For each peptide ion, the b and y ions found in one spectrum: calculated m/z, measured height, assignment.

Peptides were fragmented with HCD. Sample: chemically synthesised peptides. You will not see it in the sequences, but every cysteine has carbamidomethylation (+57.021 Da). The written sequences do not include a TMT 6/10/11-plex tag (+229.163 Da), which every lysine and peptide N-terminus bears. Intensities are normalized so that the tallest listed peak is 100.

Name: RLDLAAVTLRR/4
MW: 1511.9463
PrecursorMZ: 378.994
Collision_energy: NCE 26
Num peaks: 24
175.119 23 y1+
193.639 6 b1++
222.656 2 y3++
250.181 1 b2++
273.180 5 y4++
307.695 100 b3++
322.714 6 y5++
331.220 2 y2+
358.232 26 y6++
364.237 8 b4++
386.271 2 b1+
393.751 45 y7++
399.755 18 b5++
435.274 58 b6++
444.304 3 y3+
446.952 21 b10+++
450.293 74 y8++
484.808 20 b7++
507.806 7 y9++
535.332 8 b8++
545.352 5 y4+
564.348 3 y10++
591.874 2 b9++
869.541 3 b6+

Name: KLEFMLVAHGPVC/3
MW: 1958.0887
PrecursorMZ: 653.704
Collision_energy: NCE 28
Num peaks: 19
179.048 44 y1+
278.117 5 y2+
375.170 32 y3+
415.281 22 b3++
432.191 59 y4+
488.815 5 b4++
554.335 15 b5++
569.250 17 y5+
610.878 27 b6++
640.287 5 y6+
660.412 51 b7++
695.930 100 b8++
764.460 59 b9++
792.970 56 b10++
891.031 7 b12++
1130.549 5 y10+
1259.591 5 y11+
1319.816 2 b7+
1390.853 12 b8+

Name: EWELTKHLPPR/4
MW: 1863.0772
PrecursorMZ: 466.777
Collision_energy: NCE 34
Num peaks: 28
175.119 24 y1+
185.116 6 y3++
241.658 1 y4++
272.172 8 y2+
310.187 9 y5++
326.213 2 y6+++
359.213 10 b1+
359.896 4 y7+++
369.224 100 y3+
397.591 7 y8+++
440.605 1 y9+++
461.599 30 b7+++
482.309 24 y4+
488.816 18 y6++
499.294 8 b8+++
502.631 1 y10+++
539.340 27 y7++
545.292 17 b2+
595.882 11 y8++
619.367 13 y5+
623.366 87 b6++
660.404 2 y9++
674.335 38 b3+
691.895 22 b7++
748.437 1 b8++
753.443 2 y10++
787.419 6 b4+
888.466 2 b5+

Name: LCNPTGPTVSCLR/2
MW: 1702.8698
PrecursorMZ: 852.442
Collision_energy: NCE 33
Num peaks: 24
175.119 49 y1+
288.203 8 y2+
343.254 86 b1+
448.234 5 y3+
503.285 59 b2+
535.266 19 y4+
544.282 6 y10++
617.328 100 b3+
634.334 7 y5+
714.381 7 b4+
735.382 3 y6+
815.428 42 b5+
832.435 24 y7+
872.450 43 b6+
889.456 34 y8+
990.504 13 y9+
1070.550 17 b8+
1087.556 80 y10+
1169.619 12 b9+
1201.599 23 y11+
1256.651 7 b10+
1361.630 35 y12+
1416.681 3 b11+
1529.765 5 b12+

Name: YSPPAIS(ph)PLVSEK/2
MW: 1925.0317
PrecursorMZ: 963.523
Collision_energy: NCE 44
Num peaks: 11
376.276 64 y1+
393.234 100 b1+
480.266 86 b2+
505.318 17 y2+
577.318 8 b3+
592.350 60 y3+
691.419 24 y4+
745.408 23 b5+
804.503 5 y5+
858.492 4 b6+
901.556 22 y6+

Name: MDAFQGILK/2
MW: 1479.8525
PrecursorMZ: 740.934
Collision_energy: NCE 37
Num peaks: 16
361.211 23 b1+
376.276 66 y1+
476.238 100 b2+
489.360 48 y2+
547.275 45 b3+
602.444 11 y3+
659.465 44 y4+
694.343 36 b4+
787.524 19 y5+
822.402 36 b5+
879.423 54 b6+
934.592 20 y6+
992.507 40 b7+
1005.629 30 y7+
1105.591 21 b8+
1120.656 16 y8+

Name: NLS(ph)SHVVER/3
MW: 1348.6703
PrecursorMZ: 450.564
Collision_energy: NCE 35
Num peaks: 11
175.119 37 y1+
304.162 11 y2+
320.182 20 y5++
344.213 16 b1+
363.698 2 y6++
403.230 93 y3+
424.697 1 b5++
457.297 8 b2+
502.298 100 y4+
639.357 9 y5+
726.389 1 y6+

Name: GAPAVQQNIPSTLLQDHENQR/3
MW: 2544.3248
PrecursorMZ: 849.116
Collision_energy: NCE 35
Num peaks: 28
175.119 6 y1+
287.192 4 b1+
303.178 3 y2+
342.165 2 y5++
358.229 27 b2+
417.220 12 y3+
455.282 3 b3+
520.249 3 y8++
526.319 100 b4+
546.263 8 y4+
576.791 1 y9++
625.387 93 b5+
670.831 2 y11++
683.322 63 y5+
719.358 6 y12++
753.446 53 b6+
798.349 11 y6+
881.504 13 b7+
926.407 15 y7+
995.547 34 b8+
1039.492 15 y8+
1108.631 9 b9+
1152.576 8 y9+
1253.623 5 y10+
1340.655 8 y11+
1437.708 74 y12+
1550.792 3 y13+
1664.835 1 y14+

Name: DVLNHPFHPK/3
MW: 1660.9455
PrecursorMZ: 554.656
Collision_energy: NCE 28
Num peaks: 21
237.168 1 y2++
305.697 24 y3++
345.197 2 b1+
376.276 8 y1+
379.232 2 y4++
404.729 22 b5++
427.758 65 y5++
444.266 3 b2+
453.256 6 b6++
473.328 100 y2+
496.287 3 y6++
526.790 30 b7++
557.350 4 b3+
595.319 39 b8++
610.387 19 y3+
659.385 2 y9++
671.393 29 b4+
757.456 6 y4+
808.451 41 b5+
854.509 9 y5+
1052.573 4 b7+

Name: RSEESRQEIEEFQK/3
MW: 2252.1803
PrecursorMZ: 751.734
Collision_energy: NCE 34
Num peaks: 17
376.276 45 y1+
386.271 9 b1+
487.764 35 b6++
504.334 29 y2+
602.346 25 b3+
616.315 41 b8++
651.403 33 y3+
731.389 59 b4+
737.378 44 b10++
761.907 100 y10++
780.445 30 y4+
801.900 27 b11++
826.428 23 y11++
875.434 7 b12++
909.488 19 y5+
934.465 26 y13++
1022.572 26 y6+